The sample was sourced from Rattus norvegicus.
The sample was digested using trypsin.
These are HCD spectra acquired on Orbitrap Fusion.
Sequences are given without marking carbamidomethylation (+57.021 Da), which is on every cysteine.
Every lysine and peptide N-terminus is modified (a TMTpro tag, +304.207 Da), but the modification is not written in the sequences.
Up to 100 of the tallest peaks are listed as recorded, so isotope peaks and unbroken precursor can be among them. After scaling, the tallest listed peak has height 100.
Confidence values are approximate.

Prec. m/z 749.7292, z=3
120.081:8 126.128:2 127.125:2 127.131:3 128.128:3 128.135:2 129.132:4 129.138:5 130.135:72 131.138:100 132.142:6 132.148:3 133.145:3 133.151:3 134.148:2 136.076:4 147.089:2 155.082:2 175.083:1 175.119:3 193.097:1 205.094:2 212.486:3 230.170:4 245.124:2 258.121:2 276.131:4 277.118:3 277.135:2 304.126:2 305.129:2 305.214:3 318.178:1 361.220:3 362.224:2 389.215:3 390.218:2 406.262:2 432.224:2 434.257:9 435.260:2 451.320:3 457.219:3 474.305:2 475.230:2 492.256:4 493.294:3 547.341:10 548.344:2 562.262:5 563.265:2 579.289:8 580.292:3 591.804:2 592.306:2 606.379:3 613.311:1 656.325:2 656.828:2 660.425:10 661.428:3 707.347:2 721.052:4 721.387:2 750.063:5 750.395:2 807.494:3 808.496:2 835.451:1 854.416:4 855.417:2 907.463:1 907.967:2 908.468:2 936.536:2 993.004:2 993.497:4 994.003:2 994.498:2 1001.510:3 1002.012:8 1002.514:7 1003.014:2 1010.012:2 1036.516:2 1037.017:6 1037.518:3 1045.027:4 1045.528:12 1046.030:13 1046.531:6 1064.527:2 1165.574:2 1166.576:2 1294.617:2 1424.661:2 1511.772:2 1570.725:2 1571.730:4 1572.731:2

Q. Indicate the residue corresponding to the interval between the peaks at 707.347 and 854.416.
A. The difference is 147.069, which corresponds to phenylalanine (F), residue mass 147.068.

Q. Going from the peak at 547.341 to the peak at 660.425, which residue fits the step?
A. The step is 113.084; leucine or isoleucine (L/I) has residue mass 113.084 and matches it.

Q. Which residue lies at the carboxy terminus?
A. Serine, i.e. S.

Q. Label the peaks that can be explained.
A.
579.289  y5
707.347  y6
854.416  y7
591.804  y10^2
656.325  y11^2
907.463  y15^2
434.257  b1
547.341  b2
660.425  b3
807.494  b4
936.536  b5
245.124  y2-17
562.262  y5-17
993.497  y8-17
1064.527  y9-17
1165.574  y10-17
1294.617  y11-17
1570.725  y13-17
406.262  a1
120.081  immonium F
136.076  immonium Y
305.214  intact tag
126.128  reporter ion
127.125  reporter ion
127.131  reporter ion
128.128  reporter ion
128.135  reporter ion
129.132  reporter ion
129.138  reporter ion
130.135  reporter ion
131.138  reporter ion
132.142  reporter ion
132.148  reporter ion
133.145  reporter ion
133.151  reporter ion
134.148  reporter ion
435.260  b1 13C
548.344  b2 13C
563.265  y5-17 13C
580.292  y5 13C
592.306  y10^2 13C
656.828  y11^2 13C
661.428  b3 13C
808.496  b4 13C
855.417  y7 13C
907.967  y15^2 13C
908.468  y15^2 13C2
994.498  y8-17 13C
1166.576  y10-17 13C

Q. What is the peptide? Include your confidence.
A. ELIFEETARFQPGYRS
How sure: confident